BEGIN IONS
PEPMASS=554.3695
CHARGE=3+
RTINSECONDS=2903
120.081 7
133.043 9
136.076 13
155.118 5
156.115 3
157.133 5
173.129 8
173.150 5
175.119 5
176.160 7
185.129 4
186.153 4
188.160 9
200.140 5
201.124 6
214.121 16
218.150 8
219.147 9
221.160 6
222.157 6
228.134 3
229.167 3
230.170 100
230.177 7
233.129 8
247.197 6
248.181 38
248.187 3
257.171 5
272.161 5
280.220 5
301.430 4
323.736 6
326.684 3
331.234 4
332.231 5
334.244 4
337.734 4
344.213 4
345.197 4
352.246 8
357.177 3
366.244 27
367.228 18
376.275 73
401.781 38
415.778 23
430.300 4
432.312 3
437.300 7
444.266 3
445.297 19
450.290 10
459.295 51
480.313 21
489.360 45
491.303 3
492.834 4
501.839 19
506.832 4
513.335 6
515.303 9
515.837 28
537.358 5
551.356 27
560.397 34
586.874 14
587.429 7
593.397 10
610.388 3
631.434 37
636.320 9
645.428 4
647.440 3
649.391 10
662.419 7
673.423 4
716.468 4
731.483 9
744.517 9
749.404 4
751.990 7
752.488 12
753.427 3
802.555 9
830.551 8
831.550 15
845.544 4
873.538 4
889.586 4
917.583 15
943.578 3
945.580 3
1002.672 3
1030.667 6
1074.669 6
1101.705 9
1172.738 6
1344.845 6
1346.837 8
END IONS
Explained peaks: 230.170 [tag ion]; 376.275 [y1]; 459.295 [b5++]; 489.360 [y2]; 366.244 [b3++]; 917.583 [b5]; 586.874 [b7++]; 450.290 [b5-H2O++]; 731.483 [b3]; 587.429 [b1]; 337.734 [b2++]; 889.586 [a5]
Best match: [TMT6plex]-K[TMT6plex]SGSVVRLK[TMT6plex]
Confidence in the match: uncertain
Other contenders: [TMT6plex]-K[TMT6plex]SGVSVRLK[TMT6plex] [outside chance]
Precursor neutral mass: 1660.087 Da

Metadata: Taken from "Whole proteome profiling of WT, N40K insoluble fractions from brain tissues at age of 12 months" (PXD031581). Organism: Mus musculus. Sample details: run type: fraction series; material: hippocampus; time: 12 months of age; extract: RIPA-insoluble fraction (8 M urea, 2% SDS); tmt mix: wild type and N40K transgenic; fraction: 36. Enzyme used for proteolysis: trypsin. Instrument: Q Exactive HF, HCD.